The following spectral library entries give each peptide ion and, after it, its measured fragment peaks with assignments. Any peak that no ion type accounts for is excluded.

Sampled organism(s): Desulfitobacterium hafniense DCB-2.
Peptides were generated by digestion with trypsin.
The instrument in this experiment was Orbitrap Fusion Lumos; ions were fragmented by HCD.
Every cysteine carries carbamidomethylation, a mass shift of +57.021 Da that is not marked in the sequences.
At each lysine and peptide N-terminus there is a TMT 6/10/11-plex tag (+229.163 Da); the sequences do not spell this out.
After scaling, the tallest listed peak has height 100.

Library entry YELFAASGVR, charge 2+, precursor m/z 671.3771
112.088=2.3 immonium R-NH3
120.081=8.9 immonium F
136.077=3.3 immonium Y
158.093=10.1 y1-NH3
175.120=30.9 y1
212.104=2.1 int. AAS-H2O
230.115=6.1 int. AAS
230.171=100.0 intact tag
257.162=2.8 y2-NH3
314.184=2.5 y3-NH3
365.241=6.5 a1
393.236=7.6 b1
401.217=2.5 y4-NH3
418.243=3.2 y4
489.281=2.2 y5
494.284=5.3 a2
522.280=18.7 b2
560.318=3.5 y6
607.369=2.1 a3
617.350=4.5 b3-H2O
635.364=19.5 b3
662.370=2.5 parent-H2O 2+
707.387=6.9 y7
754.439=3.2 a4
782.433=19.8 b4
803.449=8.1 y8-NH3
820.471=12.2 y8
853.470=17.4 b5
924.508=9.5 b6
949.515=11.0 y9
1011.543=4.2 b7
1050.551=3.7 b8-H2O
1068.562=5.7 b8
Match confidence: 0.99

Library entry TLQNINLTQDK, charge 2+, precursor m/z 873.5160
101.071=2.0 immonium Q
200.140=3.9 int. NI-CO
215.140=1.8 int. LT
228.135=7.3 int. NI
230.171=100.0 intact tag
242.151=5.0 int. LQ
243.110=3.1 int. QN
303.224=19.8 a1
331.220=41.2 b1
356.194=6.5 int. LQN
376.278=58.3 y1
416.309=11.6 a2
426.293=5.1 b2-H2O
444.304=30.5 b2
491.306=13.7 y2
544.369=10.1 a3
572.364=37.1 b3
602.339=4.7 y3-NH3
619.364=13.8 y3
658.412=14.7 a4
668.393=1.9 b4-H2O
669.382=3.0 b4-NH3
686.406=47.9 b4
703.387=1.8 y4-NH3
720.412=21.9 y4
771.496=10.5 a5
782.464=1.9 b5-NH3
799.491=20.1 b5
833.497=8.9 y5
865.000=2.4 parent-NH3 2+
885.540=4.7 a6
895.516=1.5 b6-H2O
896.509=3.7 b6-NH3
913.534=28.0 b6
930.514=3.6 y6-NH3
947.540=12.9 y6
1026.618=11.2 b7
1060.624=4.6 y7
1109.659=2.2 b8-H2O
1127.663=1.6 b8
1157.636=2.5 y8-NH3
1174.668=6.3 y8
1285.699=1.8 y9-NH3
1302.726=2.7 y9
1353.726=2.4 b10-NH3
1370.751=4.9 b10
1415.802=2.5 y10
Match confidence: 0.99

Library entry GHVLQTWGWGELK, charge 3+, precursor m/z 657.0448
101.072=5.1 immonium Q
110.072=4.7 immonium H
159.093=77.7 immonium W
187.073=1.9 int. GE
212.104=7.9 int. QT-H2O
216.115=5.5 int. WG-CO
230.115=2.9 int. QT
230.172=27.1 intact tag
242.151=4.1 int. LQ
244.110=10.3 int. WG
259.198=2.2 a1
260.141=5.7 int. TW-CO
262.165=15.5 b3 2+
287.194=8.5 b1
288.136=3.6 int. TW
301.131=3.8 int. GWG
318.707=10.2 b4 2+
345.158=2.2 int. TWG
373.152=2.3 int. WGE
376.278=48.0 y1
382.737=17.8 b5 2+
396.259=15.3 a2
424.254=100.0 b2
433.261=7.4 b6 2+
487.209=2.4 int. WGWG
489.363=48.8 y2
495.327=21.4 a3
523.322=73.5 b3
545.807=10.8 b8-H2O 2+
600.394=2.4 y3-H2O
608.413=4.5 a4
618.406=17.2 y3
636.407=56.9 b4
675.428=76.3 y4
676.364=3.0 b10 2+
736.471=6.9 a5
764.465=29.4 b5
837.519=4.4 a6
847.503=11.4 b6-H2O
861.508=16.9 y5
865.513=14.3 b6
900.512=2.1 y6-H2O
918.529=48.3 y6
1023.601=3.6 a7
1051.590=2.2 b7
1104.608=11.4 y7
1108.613=8.7 b8
1205.654=6.0 y8
Match confidence: 0.99

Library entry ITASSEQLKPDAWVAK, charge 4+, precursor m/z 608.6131
101.072=1.9 immonium Q
102.056=4.8 immonium E
159.093=24.5 immonium W
185.094=3.1 int. PD-CO
199.073=3.5 int. SE-H2O
213.089=15.1 int. PD
217.084=2.8 int. SE
230.172=57.1 intact tag
258.126=2.2 int. AW
284.127=16.6 int. PDA
315.262=5.9 a1
343.258=11.5 b1
376.279=35.5 y1
426.295=2.2 b2-H2O
444.306=10.9 b2
447.317=100.0 y2
470.208=4.6 int. PDAW
471.354=7.1 int. LK
487.349=2.5 a3
497.333=1.5 b3-H2O
515.344=14.0 b3
546.387=33.3 y3
569.277=1.3 int. PDAWV
570.351=4.9 int. KPD
574.382=2.1 a4
584.366=7.2 b4-H2O
599.414=5.4 int. QLK
602.377=18.1 b4
641.388=2.7 int. KPDA
661.415=2.7 a5
671.399=13.1 b5-H2O
683.436=2.6 int. LKPD
686.929=7.1 y8 2+
689.410=13.6 b5
699.928=1.9 b9-H2O 2+
700.423=2.9 b9-NH3 2+
708.933=43.8 b9 2+
732.468=5.2 y4
743.470=4.1 y9 2+
790.458=3.1 a6
800.443=2.1 b6-H2O
803.505=5.2 y5
805.969=1.4 b11-H2O 2+
806.463=2.0 b11-NH3 2+
807.501=1.5 y10 2+
814.974=28.0 b11 2+
818.454=13.2 b6
841.983=1.3 b12-NH3 2+
850.493=14.0 b12 2+
918.525=3.1 a7
943.534=3.3 b13 2+
946.513=11.7 b7
1015.587=10.0 y7
1059.599=4.3 b8
Match confidence: 0.99

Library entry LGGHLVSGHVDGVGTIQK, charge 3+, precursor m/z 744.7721
110.072=100.0 immonium H
167.094=19.8 int. GH-CO
195.089=12.2 int. GH
209.141=11.2 int. HV-CO
230.172=69.8 intact tag
237.136=8.1 int. HV
252.110=3.2 int. GGH
264.111=4.1 int. SGH-H2O
282.121=18.9 int. SGH
297.684=48.9 b4 2+
315.261=5.9 a1
343.257=12.3 b1
352.164=4.2 int. HVD
354.226=28.6 b5 2+
376.278=43.0 y1
381.190=10.0 int. VSGH
400.279=5.1 b2
403.761=7.3 b6 2+
409.186=5.6 int. GHVD
429.307=3.0 a3
438.272=8.3 b7-H2O 2+
447.277=7.2 b7 2+
457.300=26.9 b3
466.783=11.4 b8-H2O 2+
475.788=13.5 b8 2+
486.327=4.9 y2-H2O
487.311=7.4 y2-NH3
504.338=49.5 y2
544.318=33.5 b9 2+
566.365=27.4 a4
593.852=10.3 b10 2+
594.360=88.4 b4
617.422=26.9 y3
651.366=26.0 b11 2+
679.450=17.0 a5
679.877=19.8 b12 2+
707.445=70.9 b5
718.471=17.6 y4
757.483=4.5 y5-H2O
757.923=3.6 b14 2+
758.422=4.6 b14 2+ M+1
775.492=67.0 y5
778.519=10.6 a6
799.439=3.7 b15-H2O 2+
806.514=50.8 b6
865.552=5.3 a7
874.560=13.8 y6
875.538=9.3 b7-H2O
893.546=21.0 b7
914.560=3.2 y7-NH3
922.573=5.5 a8
931.583=42.3 y7
950.568=62.5 b8
1028.598=8.7 y8-H2O
1029.588=8.1 y8-NH3
1046.610=49.2 y8
1145.679=22.9 y9
1301.718=4.2 b11
Match confidence: 0.99